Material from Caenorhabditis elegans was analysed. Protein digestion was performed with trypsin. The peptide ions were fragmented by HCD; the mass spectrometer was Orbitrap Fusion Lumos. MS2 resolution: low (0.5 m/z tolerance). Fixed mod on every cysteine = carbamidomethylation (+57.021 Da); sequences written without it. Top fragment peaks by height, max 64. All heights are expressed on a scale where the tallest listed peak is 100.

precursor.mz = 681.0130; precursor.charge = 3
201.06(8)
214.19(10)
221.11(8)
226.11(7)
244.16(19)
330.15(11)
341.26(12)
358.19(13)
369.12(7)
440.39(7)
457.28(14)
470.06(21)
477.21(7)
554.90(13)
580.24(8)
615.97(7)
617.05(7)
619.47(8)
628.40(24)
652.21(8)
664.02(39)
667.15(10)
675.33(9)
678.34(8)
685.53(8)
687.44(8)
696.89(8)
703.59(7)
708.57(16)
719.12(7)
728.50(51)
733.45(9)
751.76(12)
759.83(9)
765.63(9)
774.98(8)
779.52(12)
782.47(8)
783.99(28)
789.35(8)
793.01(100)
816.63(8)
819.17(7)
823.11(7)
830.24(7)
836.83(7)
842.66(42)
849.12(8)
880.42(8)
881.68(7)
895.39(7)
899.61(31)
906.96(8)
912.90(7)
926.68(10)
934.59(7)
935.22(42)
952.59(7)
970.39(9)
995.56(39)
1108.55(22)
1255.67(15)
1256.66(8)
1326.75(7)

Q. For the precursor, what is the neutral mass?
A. It is 2040.017 Da, since (m/z − 1.00728) × 3 gives that value.

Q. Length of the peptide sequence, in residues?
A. Residue count: 18.

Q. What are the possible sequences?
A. TAANVEEAFIDTAKEIYR (prob. 99%)

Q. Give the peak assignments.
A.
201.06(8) [?]
214.19(10) [?]
221.11(8) [?]
226.11(7) [?]
244.16(19) [b3]
330.15(11) [?]
341.26(12) [b4-NH3]
358.19(13) [b4]
369.12(7) [?]
440.39(7) [?]
457.28(14) [b5]
470.06(21) [?]
477.21(7) [?]
554.90(13) [y9^2]
580.24(8) [y4]
615.97(7) [?]
617.05(7) [?]
619.47(8) [y10-H2O^2]
628.40(24) [y10^2]
652.21(8) [?]
664.02(39) [y11^2]
667.15(10) [?]
675.33(9) [parent-H2O^3]
678.34(8) [?]
685.53(8) [?]
687.44(8) [a7]
696.89(8) [?]
703.59(7) [?]
708.57(16) [y5]
719.12(7) [?]
728.50(51) [y12^2]
733.45(9) [?]
751.76(12) [?]
759.83(9) [?]
765.63(9) [?]
774.98(8) [?]
779.52(12) [y6]
782.47(8) [?]
783.99(28) [y13-H2O^2]
789.35(8) [?]
793.01(100) [y13^2]
816.63(8) [?]
819.17(7) [?]
823.11(7) [?]
830.24(7) [?]
836.83(7) [?]
842.66(42) [y14^2]
849.12(8) [?]
880.42(8) [y7]
881.68(7) [?]
895.39(7) [?]
899.61(31) [y15^2]
906.96(8) [?]
912.90(7) [?]
926.68(10) [?]
934.59(7) [?]
935.22(42) [y16^2]
952.59(7) [?]
970.39(9) [y17^2]
995.56(39) [y8]
1108.55(22) [y9]
1255.67(15) [y10]
1256.66(8) [y10 M+1]
1326.75(7) [y11]

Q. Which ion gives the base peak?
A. At m/z 793.01 the ion is y13^2, which denotes the last 13 residues (EEAFIDTAKEIYR), charge 2+.